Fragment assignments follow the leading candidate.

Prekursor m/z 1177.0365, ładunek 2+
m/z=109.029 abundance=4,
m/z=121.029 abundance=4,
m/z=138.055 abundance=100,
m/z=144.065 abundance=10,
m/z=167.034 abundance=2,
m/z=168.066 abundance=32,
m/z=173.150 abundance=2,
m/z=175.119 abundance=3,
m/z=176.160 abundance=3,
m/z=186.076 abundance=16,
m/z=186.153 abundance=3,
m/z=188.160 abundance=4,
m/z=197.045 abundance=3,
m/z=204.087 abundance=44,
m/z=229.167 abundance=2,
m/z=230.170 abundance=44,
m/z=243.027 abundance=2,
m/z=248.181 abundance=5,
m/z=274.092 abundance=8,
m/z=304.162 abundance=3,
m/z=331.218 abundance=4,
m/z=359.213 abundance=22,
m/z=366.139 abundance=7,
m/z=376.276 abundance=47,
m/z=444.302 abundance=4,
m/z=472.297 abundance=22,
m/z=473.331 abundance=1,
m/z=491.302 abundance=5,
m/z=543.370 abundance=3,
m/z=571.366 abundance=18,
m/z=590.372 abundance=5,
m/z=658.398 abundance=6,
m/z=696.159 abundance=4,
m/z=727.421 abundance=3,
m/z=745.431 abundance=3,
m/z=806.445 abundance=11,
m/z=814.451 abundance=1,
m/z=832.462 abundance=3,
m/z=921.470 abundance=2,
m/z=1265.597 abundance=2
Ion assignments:
m/z 376.276: y1 +K[TMT6plex]
m/z 491.302: y2 +D
m/z 590.372: y3 +V
m/z 806.445: y5 +SE
m/z 921.470: y6 +D
m/z 359.213: b1 +[TMT6plex]-E
m/z 472.297: b2 +L
m/z 571.366: b3 +V
m/z 658.398: b4 +S
m/z 745.431: b5 +S
m/z 832.462: b6 +S
m/z 1265.597: b11
m/z 727.421: b5-H2O
m/z 814.451: b6-H2O
m/z 331.218: a1
m/z 444.302: a2
m/z 543.370: a3
m/z 230.170: intact tag
Possible sequences:
* [TMT6plex]-ELVSSSSSGSDS[Phospho]DSEVDK[TMT6plex] (prob. 0.50)
* [TMT6plex]-ELVSSSS[Phospho]SGSDSDSEVDK[TMT6plex] (prob. 0.20)
* [TMT6plex]-ELVSSSSS[Phospho]GSDSDSEVDK[TMT6plex] (prob. 0.15)
* [TMT6plex]-ELVSSSSSGS[Phospho]DSDSEVDK[TMT6plex] (prob. 0.10)
Protein: Activated RNA polymerase II transcriptional coactivator p15 (SUB1, P53999)

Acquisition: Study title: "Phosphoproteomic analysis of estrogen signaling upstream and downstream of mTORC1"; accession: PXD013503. Taxonomy: Homo sapiens. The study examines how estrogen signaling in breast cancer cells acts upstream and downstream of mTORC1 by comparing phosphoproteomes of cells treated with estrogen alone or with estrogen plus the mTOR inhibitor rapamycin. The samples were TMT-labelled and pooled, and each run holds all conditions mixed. Conditions of this sample: strain: MCF-7; material: cells; mixed conditions: estrogen; estrogen plus rapamycin. Spectra from Q Exactive.